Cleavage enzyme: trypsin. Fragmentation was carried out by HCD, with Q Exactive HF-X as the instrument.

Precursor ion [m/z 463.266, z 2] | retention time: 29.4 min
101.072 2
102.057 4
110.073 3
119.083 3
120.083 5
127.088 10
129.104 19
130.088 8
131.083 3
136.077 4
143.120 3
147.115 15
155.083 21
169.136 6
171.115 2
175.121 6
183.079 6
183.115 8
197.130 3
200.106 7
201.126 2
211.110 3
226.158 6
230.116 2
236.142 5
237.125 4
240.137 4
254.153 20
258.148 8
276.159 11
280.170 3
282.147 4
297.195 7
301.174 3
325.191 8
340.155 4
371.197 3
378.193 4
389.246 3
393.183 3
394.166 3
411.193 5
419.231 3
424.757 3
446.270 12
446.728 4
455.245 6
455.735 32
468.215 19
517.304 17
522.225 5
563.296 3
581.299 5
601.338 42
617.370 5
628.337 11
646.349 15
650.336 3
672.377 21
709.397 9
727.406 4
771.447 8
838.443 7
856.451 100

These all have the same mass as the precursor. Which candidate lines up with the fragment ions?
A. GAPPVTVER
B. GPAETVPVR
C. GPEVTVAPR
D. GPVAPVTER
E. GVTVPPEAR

D

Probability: 0.98
Explained peaks:
mz,ion
175.12,y1
601.34,y5
301.17,y5^2+
672.38,y6
771.45,y7
155.08,b2
254.15,b3
325.19,b4
236.14,b3-18
127.09,a2
226.16,a3
297.20,a4
102.06,imm(E)